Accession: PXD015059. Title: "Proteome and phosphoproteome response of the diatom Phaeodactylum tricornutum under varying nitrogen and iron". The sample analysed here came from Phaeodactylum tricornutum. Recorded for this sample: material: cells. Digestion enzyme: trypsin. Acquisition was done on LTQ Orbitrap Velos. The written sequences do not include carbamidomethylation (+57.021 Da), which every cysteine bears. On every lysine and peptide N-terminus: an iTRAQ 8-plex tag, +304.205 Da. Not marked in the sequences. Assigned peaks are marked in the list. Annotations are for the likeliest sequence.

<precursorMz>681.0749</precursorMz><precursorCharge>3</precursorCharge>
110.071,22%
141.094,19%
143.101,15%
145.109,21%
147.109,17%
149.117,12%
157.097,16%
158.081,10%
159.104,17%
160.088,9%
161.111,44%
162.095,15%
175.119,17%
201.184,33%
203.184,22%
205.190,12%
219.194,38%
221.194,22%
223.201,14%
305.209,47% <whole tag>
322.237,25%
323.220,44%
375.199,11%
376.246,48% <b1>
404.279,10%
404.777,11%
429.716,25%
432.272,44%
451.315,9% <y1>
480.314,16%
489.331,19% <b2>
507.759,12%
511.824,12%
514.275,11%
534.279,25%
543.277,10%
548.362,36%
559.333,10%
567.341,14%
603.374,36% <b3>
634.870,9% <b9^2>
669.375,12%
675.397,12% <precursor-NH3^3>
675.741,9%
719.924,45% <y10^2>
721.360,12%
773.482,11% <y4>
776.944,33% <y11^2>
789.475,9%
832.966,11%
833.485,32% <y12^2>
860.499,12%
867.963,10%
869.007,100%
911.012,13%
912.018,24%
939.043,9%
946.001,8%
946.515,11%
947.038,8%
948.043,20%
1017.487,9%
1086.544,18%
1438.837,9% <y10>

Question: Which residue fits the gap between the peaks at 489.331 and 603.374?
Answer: Here the gap is 114.043, a match for asparagine (N) with its residue mass of 114.043.

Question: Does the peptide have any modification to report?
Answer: No, there is none to report.

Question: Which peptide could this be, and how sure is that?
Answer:
* ALNPLANNRPQPK (prob. 0.99)

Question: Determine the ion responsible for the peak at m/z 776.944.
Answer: Peak m/z 776.944 -> y11^2: the last 11 residues (NPLANNRPQPK), charge 2+.